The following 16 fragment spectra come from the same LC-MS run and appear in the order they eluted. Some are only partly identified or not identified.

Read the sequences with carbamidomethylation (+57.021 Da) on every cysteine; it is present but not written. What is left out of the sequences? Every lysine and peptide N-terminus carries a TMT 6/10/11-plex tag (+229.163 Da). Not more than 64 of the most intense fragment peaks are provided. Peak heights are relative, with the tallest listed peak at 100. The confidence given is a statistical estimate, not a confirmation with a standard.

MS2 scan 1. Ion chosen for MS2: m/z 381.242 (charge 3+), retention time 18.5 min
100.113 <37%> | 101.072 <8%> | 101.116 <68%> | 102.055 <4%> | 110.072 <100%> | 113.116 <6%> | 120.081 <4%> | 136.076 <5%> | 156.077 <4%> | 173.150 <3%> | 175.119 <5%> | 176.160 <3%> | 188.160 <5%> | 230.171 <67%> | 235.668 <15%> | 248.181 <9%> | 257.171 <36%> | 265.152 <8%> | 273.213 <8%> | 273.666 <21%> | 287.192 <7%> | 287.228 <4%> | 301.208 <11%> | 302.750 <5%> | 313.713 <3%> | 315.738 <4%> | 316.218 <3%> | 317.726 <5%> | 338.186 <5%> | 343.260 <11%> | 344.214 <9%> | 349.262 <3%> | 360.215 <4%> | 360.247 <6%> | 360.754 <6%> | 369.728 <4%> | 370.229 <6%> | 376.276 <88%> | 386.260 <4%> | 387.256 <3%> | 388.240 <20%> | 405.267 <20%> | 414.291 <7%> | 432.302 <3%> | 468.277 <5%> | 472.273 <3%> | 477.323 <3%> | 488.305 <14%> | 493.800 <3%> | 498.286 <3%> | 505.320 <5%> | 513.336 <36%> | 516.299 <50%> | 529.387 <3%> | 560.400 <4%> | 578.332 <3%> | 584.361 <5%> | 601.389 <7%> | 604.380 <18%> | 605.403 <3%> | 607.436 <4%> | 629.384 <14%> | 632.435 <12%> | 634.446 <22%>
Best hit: ASAGIHK
Confidence in the match: likely, 70%
Other contenders: other (long shot, 30%)
Labelled peaks: {"imm(H)": 110.072, "whole tag": 230.171, "y2(2+)": 257.171, "a1": 273.213, "b1": 301.208, "y3(2+)": 313.713, "a2": 360.247, "b2-18": 370.229, "y1": 376.276, "b2": 388.240, "a4": 488.305, "b4-18": 498.286, "y2": 513.336, "b4": 516.299, "a5": 601.389, "b5": 629.384}

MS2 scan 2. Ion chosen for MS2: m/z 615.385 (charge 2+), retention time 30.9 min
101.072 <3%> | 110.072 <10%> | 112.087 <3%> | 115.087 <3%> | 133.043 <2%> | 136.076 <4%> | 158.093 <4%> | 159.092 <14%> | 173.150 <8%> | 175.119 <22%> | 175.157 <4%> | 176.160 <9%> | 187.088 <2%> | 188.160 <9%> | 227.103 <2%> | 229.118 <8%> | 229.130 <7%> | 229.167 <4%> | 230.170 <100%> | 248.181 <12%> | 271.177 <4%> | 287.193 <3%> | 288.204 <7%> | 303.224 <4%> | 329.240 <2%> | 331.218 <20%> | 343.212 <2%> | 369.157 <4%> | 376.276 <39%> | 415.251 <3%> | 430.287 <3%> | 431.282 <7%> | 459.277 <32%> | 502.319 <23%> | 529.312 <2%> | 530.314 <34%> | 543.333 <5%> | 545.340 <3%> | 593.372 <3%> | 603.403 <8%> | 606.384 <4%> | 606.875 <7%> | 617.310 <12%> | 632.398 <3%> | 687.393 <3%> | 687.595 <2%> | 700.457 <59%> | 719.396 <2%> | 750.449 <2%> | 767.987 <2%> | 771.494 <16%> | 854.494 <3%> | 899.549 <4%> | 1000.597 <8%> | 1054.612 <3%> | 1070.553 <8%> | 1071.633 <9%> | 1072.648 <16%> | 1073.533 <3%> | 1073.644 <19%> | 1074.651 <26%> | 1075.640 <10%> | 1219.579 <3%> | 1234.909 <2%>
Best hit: TQAPGGLK
Confidence in the match: likely, 75%
Other contenders: other (long shot, 25%)
Labelled peaks: {"imm(Q)": 101.072, "whole tag": 230.170, "a1": 303.224, "b1": 331.218, "y1": 376.276, "a2": 431.282, "b2": 459.277, "a3": 502.319, "b3": 530.314, "y4": 603.403, "precursor-18(2+)": 606.384, "precursor-17(2+)": 606.875, "y5": 700.457, "y6": 771.494, "b7": 854.494, "y7": 899.549}

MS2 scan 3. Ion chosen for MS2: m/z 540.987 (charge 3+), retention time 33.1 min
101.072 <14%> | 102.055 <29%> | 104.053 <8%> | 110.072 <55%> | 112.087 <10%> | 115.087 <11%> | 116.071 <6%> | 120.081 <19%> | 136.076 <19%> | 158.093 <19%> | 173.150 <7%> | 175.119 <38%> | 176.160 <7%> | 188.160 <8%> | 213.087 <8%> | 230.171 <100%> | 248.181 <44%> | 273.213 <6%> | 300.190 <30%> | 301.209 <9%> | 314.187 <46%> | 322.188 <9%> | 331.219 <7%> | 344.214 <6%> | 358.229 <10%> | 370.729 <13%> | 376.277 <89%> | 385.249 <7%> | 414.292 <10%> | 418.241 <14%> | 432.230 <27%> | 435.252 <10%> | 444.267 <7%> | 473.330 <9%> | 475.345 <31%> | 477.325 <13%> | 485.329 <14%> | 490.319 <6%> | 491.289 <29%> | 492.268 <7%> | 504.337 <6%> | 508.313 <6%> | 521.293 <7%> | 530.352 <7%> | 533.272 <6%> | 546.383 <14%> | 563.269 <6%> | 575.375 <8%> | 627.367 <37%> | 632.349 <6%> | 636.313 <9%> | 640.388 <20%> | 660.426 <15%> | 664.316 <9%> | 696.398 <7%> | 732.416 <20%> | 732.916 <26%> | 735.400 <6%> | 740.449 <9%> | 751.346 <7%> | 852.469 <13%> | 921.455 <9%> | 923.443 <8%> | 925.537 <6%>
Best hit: ALAQRPDYTK
Confidence in the match: very likely, 90%
Chemical formula: C67[13C]8H123N17[15N]2O20
From protein: Anaphase promoting complex subunit 7 (ANAPC7, I3KG50)
Labelled peaks: {"imm(Q)": 101.072, "imm(R-17)": 112.087, "imm(Y)": 136.076, "whole tag": 230.171, "a1": 273.213, "b1": 301.209, "y1": 376.277, "b5(2+)": 385.249, "b2": 414.292, "y2": 477.325, "b3": 485.329, "b7(2+)": 491.289, "y3": 640.388, "y5": 852.469}

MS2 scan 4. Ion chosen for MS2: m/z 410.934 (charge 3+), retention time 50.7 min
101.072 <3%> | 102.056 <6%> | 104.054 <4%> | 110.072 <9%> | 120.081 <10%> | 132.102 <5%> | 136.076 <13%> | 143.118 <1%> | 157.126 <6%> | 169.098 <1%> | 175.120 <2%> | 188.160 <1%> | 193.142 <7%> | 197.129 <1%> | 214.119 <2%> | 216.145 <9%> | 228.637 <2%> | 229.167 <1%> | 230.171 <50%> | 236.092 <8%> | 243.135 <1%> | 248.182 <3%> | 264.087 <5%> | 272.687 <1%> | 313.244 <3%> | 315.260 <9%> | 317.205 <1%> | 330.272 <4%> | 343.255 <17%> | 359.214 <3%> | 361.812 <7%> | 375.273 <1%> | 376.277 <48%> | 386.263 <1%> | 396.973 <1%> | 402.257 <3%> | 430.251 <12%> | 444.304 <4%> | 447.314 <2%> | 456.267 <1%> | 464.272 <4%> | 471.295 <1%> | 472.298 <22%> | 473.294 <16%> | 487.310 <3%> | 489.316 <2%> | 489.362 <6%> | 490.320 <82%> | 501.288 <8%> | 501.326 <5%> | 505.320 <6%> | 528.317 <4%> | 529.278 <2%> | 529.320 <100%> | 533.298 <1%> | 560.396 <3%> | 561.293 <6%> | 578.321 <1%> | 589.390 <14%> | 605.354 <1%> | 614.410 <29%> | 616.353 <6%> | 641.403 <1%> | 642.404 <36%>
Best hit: no reliable match

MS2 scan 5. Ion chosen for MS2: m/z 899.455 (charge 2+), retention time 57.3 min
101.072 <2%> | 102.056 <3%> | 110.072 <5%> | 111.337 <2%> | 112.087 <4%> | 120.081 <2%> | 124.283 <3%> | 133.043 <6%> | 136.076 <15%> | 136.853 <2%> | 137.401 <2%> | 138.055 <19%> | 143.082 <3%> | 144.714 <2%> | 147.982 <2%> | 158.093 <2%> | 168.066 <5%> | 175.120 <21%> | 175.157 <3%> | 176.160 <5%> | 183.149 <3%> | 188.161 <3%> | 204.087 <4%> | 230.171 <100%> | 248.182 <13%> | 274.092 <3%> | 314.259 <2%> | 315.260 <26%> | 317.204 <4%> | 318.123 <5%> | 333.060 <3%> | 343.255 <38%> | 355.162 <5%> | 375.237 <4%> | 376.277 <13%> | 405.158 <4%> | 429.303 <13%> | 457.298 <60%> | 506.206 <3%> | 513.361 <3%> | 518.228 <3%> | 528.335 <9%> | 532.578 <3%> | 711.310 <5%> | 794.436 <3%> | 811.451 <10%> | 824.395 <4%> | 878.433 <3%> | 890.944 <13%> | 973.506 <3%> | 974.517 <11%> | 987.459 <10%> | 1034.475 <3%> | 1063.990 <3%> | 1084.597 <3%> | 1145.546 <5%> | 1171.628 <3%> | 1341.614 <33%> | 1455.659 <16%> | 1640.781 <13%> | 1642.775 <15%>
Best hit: LNPQEYLTSTSCR
Confidence in the match: very likely, 85%
Other contenders: other (long shot, 15%)
Chemical formula: C73[13C]4H125N20[15N]O26S
From protein: SWI/SNF related, matrix associated, actin dependent regulator of chromatin subfamily c member 2 (smarcc1a, A0A669D3H6)
Labelled peaks: {"imm(Q)": 101.072, "imm(E)": 102.056, "imm(R-17)": 112.087, "imm(C(cam))": 133.043, "imm(Y)": 136.076, "y1-17": 158.093, "y1": 175.120, "whole tag": 230.171, "a1": 315.260, "y2-17": 318.123, "b1": 343.255, "int. PQE": 355.162, "y3-17": 405.158, "a2": 429.303, "b2": 457.298, "y4-17": 506.206, "int. PQEY": 518.228, "y6": 711.310, "b5": 811.451, "y7": 824.395, "precursor-17(2+)": 890.944, "b6": 974.517, "y8": 987.459, "b8-17": 1171.628, "y11": 1341.614, "y12": 1455.659}

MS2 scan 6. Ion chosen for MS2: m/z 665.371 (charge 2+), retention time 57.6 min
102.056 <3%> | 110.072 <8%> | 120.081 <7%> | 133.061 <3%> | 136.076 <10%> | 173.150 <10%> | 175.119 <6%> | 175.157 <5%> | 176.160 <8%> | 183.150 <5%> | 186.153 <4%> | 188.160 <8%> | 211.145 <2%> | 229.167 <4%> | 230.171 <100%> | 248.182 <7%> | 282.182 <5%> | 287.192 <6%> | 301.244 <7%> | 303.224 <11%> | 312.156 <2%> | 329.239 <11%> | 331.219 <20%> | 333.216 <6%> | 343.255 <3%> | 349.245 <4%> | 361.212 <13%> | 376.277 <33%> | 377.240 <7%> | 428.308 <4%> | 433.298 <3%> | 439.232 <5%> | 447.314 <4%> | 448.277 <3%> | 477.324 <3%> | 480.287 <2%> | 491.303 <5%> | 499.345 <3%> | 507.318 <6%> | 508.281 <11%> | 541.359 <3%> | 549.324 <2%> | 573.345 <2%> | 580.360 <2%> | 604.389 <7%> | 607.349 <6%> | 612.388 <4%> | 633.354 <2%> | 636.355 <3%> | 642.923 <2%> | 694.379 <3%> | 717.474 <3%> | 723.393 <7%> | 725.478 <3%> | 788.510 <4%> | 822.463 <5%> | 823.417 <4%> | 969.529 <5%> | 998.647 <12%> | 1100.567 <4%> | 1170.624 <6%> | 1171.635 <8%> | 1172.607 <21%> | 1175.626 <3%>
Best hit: MFVSEMK
Confidence in the match: near certain, 99%
Chemical formula: C54[13C]8H102N10[15N]2O15S2
From protein: Bactericidal permeability-increasing protein (LOC100695019, A0A669CGK3)
Labelled peaks: {"imm(E)": 102.056, "imm(F)": 120.081, "whole tag": 230.171, "a1": 333.216, "b1": 361.212, "y1": 376.277, "a2": 480.287, "y2": 507.318, "b2": 508.281, "b3": 607.349, "y3": 636.355, "b4": 694.379, "y4": 723.393, "y5": 822.463, "b5": 823.417, "y6": 969.529}

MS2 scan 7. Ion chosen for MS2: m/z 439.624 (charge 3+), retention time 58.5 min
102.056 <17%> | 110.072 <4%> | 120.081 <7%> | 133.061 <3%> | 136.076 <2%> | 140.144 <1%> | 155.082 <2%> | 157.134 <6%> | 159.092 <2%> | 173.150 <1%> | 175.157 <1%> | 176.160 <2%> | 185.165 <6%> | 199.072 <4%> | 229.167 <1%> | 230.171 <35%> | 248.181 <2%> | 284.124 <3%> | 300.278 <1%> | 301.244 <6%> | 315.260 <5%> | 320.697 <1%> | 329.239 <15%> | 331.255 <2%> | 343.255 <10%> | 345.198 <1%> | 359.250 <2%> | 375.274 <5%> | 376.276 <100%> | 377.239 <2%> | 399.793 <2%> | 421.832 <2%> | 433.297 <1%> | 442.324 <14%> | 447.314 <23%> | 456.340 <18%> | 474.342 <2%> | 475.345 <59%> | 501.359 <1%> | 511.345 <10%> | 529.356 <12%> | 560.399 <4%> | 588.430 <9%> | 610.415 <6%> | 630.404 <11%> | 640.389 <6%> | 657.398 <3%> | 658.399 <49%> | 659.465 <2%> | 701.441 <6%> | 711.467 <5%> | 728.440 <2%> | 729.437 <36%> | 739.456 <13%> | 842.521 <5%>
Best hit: VLSEALVK
Confidence in the match: near certain, 98%
Chemical formula: C55[13C]8H111N11[15N]2O16
From protein: Apoptosis-inducing factor 1, mitochondrial (AIFM1, I3K501)
Labelled peaks: {"imm(E)": 102.056, "whole tag": 230.171, "a1": 301.244, "b1": 329.239, "y1-17": 359.250, "y1": 376.276, "b2": 442.324, "y2": 475.345, "a3": 501.359, "b3-18": 511.345, "b3": 529.356, "y3": 588.430, "a4": 630.404, "b4-18": 640.389, "b4": 658.399, "y4": 659.465, "a5": 701.441, "b5": 729.437, "b6": 842.521}

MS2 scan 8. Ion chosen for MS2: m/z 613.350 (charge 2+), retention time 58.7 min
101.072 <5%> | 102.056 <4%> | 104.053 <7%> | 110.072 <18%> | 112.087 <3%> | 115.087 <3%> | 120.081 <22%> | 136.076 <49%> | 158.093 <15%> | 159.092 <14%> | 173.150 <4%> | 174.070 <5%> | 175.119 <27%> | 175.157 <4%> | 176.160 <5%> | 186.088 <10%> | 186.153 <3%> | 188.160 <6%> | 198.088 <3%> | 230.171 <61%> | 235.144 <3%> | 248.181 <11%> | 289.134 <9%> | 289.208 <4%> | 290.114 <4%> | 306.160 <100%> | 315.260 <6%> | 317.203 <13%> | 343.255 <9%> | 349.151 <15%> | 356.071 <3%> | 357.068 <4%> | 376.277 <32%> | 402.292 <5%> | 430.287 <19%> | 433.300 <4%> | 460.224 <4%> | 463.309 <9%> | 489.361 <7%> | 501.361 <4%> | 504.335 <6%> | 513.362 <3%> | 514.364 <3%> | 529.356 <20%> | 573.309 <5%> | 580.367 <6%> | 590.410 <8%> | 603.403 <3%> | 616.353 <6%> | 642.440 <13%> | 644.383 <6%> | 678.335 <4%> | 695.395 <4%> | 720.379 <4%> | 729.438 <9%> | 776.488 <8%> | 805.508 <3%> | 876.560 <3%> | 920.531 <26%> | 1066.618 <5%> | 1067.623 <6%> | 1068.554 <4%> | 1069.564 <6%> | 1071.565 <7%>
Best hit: SIVLYDMR
Confidence in the match: very likely, 90%
Chemical formula: C52[13C]4H93N12[15N]O15S
From protein: DDB1- and CUL4-associated factor 13 (DCAF13, I3IU87)
Labelled peaks: {"imm(M)": 104.053, "imm(R-17)": 112.087, "imm(Y)": 136.076, "y1-17": 158.093, "y1": 175.119, "whole tag": 230.171, "y2-17": 289.134, "a1": 289.208, "y2": 306.160, "b1": 317.203, "a2": 402.292, "b2": 430.287, "a3": 501.361, "b3": 529.356, "b4": 642.440, "b5": 805.508, "b6": 920.531}

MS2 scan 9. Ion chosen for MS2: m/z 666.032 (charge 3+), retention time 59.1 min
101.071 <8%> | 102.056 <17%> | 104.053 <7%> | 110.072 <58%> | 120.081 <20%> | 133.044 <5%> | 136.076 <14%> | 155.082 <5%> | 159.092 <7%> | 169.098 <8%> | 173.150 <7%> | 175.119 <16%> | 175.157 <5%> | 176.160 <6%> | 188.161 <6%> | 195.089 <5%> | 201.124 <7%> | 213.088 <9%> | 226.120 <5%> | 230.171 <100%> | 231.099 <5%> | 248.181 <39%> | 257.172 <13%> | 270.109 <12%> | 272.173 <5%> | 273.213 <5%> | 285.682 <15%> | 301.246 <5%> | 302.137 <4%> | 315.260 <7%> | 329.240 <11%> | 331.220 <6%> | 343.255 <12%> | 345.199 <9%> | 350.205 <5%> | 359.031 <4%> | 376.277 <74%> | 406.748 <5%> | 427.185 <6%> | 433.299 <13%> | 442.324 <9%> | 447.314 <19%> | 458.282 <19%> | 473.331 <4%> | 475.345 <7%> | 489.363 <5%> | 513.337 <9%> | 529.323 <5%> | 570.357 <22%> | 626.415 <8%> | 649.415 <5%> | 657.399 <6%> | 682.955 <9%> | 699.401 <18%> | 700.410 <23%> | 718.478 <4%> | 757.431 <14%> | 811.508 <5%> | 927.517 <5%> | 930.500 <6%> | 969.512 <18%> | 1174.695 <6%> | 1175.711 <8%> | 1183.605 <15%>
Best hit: not identified

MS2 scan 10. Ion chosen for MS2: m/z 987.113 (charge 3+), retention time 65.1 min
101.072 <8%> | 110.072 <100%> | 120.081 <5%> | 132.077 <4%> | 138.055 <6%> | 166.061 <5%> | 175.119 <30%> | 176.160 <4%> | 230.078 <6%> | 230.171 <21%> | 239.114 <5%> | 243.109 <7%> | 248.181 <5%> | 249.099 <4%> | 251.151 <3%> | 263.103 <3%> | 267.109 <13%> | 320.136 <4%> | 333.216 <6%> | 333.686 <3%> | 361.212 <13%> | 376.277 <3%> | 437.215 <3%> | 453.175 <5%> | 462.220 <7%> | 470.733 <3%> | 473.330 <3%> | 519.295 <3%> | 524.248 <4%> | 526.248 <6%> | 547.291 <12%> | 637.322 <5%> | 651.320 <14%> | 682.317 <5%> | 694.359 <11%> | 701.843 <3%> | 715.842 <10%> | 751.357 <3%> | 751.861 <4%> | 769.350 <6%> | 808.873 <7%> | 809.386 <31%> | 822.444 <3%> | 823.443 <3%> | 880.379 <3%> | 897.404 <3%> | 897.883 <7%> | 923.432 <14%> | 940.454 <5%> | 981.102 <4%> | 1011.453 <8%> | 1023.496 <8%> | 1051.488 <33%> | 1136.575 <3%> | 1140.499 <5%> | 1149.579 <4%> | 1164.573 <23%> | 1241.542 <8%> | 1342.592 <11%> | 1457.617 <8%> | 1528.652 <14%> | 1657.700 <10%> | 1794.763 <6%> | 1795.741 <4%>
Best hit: unassigned

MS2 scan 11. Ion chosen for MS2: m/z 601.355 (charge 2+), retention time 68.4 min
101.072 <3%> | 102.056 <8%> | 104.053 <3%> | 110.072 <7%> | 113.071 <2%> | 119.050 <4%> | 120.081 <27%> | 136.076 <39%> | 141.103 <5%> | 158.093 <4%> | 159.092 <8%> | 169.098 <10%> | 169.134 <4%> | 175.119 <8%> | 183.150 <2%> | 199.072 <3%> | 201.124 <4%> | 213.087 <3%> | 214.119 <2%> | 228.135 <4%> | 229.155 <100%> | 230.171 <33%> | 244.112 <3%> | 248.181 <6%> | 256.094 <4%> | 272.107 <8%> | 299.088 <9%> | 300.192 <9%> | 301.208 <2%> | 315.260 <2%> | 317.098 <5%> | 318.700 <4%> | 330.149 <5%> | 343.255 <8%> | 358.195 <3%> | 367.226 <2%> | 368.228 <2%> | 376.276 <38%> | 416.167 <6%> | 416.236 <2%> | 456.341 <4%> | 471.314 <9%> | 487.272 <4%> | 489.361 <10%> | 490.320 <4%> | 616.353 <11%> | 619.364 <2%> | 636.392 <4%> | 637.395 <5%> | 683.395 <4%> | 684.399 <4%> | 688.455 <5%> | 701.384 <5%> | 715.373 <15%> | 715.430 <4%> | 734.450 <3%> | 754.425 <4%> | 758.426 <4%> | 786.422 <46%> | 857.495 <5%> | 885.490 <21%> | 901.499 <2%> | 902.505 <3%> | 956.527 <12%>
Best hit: none found

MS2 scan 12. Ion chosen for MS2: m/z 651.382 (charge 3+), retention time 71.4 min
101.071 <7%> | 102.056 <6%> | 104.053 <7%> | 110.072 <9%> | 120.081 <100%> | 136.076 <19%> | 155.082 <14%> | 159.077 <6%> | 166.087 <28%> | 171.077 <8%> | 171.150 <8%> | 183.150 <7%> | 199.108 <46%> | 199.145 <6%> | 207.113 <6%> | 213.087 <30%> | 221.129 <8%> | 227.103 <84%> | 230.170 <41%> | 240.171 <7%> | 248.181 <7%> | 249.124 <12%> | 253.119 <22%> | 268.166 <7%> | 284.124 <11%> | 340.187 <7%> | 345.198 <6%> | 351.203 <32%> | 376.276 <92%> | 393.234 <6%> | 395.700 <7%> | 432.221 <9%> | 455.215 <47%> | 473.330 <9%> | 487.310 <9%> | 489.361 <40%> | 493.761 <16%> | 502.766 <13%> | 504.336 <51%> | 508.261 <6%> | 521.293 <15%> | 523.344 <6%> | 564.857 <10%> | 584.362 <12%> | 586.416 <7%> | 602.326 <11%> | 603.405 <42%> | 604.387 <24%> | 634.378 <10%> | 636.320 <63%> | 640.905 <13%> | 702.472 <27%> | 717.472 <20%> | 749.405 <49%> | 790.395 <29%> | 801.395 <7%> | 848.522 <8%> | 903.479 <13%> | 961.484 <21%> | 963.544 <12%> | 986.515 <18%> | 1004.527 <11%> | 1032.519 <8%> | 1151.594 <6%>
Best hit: DYQPGITFVVVQK
Confidence in the match: near certain, 99%
Chemical formula: C86[13C]8H148N18[15N]2O24
From protein: Protein argonaute-2 (AGO2, A0A669CIX8)
Labelled peaks: {"imm(Q)": 101.071, "imm(F)": 120.081, "imm(Y)": 136.076, "whole tag": 230.170, "int. PGI": 268.166, "b1": 345.198, "y1": 376.276, "y2-17": 487.310, "y2": 504.336, "b2": 508.261, "y3": 603.405, "b3": 636.320, "y4": 702.472, "b5": 790.395, "b6": 903.479, "b7-18": 986.515, "b7": 1004.527, "b8": 1151.594}

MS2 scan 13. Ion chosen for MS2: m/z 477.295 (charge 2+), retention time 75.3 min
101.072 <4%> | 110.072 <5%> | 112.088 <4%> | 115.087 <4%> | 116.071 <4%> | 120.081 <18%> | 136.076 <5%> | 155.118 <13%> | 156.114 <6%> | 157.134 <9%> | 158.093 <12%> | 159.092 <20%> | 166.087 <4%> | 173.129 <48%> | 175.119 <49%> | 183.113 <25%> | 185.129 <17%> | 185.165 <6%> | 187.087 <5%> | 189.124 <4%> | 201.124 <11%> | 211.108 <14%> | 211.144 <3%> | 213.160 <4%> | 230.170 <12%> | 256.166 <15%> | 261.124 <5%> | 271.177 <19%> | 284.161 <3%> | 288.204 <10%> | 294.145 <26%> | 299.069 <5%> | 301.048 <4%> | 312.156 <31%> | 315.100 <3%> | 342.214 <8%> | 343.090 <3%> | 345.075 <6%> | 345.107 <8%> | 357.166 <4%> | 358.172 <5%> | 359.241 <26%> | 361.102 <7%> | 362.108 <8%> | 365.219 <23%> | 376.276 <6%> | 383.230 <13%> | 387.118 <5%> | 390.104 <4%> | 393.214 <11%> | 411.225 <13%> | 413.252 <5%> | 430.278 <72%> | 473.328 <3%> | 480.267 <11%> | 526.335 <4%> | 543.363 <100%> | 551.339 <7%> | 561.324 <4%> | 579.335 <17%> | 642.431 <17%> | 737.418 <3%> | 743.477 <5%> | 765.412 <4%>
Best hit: unidentified

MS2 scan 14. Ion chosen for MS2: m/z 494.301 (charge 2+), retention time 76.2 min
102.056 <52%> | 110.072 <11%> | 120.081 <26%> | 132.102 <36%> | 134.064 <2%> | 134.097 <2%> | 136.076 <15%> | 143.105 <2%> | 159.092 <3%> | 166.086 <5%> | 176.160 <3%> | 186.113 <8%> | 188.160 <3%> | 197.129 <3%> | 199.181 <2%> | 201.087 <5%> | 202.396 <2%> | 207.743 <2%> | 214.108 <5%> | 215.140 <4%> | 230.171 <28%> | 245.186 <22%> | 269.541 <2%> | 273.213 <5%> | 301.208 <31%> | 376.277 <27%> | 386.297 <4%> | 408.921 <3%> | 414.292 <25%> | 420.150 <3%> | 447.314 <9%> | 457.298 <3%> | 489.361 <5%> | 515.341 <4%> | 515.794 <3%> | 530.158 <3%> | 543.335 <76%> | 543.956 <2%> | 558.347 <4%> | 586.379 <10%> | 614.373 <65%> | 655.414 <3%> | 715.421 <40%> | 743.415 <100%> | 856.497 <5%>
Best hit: no reliable match

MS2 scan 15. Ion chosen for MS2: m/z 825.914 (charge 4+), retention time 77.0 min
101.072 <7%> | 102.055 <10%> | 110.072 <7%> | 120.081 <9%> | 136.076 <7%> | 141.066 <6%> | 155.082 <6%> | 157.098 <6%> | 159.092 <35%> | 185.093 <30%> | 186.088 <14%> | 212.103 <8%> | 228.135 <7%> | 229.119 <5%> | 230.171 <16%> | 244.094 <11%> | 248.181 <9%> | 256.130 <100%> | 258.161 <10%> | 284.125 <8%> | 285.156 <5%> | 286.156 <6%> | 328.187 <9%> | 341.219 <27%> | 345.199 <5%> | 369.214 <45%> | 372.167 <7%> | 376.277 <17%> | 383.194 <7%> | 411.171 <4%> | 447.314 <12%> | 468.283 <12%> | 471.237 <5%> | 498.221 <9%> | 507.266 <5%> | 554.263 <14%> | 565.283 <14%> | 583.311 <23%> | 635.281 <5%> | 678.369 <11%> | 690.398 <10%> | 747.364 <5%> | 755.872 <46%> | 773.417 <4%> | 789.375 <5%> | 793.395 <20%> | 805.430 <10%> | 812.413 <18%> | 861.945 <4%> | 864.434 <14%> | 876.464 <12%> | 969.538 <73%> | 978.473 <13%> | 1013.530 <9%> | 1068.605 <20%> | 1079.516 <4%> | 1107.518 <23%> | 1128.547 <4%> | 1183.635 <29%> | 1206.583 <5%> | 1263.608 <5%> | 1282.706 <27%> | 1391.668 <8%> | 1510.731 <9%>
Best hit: unknown

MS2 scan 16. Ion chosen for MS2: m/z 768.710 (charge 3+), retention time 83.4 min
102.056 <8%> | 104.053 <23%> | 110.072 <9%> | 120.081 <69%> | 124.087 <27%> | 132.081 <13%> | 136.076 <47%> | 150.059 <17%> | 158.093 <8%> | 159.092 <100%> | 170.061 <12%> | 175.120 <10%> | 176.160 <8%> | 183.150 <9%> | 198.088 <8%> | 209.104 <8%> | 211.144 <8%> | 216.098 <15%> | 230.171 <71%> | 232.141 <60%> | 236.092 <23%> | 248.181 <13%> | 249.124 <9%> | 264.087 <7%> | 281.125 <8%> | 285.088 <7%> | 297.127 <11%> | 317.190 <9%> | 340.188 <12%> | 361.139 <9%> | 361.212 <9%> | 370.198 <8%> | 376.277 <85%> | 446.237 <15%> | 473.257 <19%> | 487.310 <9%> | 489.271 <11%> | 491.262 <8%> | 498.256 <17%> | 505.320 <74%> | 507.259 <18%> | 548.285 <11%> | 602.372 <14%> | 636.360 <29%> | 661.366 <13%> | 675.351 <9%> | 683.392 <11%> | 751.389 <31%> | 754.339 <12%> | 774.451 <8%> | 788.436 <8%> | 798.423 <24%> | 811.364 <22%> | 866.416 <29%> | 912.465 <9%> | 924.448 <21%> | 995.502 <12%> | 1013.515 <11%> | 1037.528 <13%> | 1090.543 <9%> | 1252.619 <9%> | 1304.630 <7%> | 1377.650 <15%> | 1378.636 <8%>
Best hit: no reliable match

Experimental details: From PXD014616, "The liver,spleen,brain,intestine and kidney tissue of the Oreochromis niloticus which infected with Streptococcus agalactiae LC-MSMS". Species: Oreochromis niloticus niloticus. Tissue lysis in urea/SDS, reduction, alkylation, trypsin digestion, TMT labelling, pooling, high-pH reversed-phase fractionation, then nanoLC C18 with Q Exactive MS/MS (m/z 350-1300). Peptides were generated by digestion with trypsin. The instrument in this experiment was Q Exactive; ions were fragmented by HCD.